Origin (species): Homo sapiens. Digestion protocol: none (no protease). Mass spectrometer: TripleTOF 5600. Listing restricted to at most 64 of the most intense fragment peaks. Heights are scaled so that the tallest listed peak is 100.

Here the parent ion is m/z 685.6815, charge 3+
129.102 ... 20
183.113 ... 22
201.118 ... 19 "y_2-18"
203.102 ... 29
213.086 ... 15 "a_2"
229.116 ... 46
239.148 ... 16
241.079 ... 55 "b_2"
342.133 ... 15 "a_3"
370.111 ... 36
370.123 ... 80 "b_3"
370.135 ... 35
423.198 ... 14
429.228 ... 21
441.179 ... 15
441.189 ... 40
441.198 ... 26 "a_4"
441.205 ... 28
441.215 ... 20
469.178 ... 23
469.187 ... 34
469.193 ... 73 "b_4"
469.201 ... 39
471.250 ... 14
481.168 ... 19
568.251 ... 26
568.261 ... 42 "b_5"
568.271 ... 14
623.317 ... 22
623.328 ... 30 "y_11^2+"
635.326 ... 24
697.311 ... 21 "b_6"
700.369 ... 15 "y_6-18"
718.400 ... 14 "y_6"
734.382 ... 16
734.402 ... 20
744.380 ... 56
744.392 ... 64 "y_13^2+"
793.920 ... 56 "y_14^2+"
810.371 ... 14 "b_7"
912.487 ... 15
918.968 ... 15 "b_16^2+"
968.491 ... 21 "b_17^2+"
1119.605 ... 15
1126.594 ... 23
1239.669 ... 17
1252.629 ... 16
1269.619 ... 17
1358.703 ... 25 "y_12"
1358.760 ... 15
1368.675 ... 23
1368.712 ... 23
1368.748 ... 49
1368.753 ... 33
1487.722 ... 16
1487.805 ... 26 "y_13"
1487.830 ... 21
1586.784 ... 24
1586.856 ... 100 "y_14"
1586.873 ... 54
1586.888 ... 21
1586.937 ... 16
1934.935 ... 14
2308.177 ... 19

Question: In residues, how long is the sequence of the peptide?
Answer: 18 amino acid residues.

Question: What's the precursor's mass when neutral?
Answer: 2054.023 Da, which is the difference m/z − 1.00728 multiplied by 3.

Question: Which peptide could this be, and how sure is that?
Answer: [-17.0265]-QEEVVEIDGKQVQQKDVT - near certain, 99%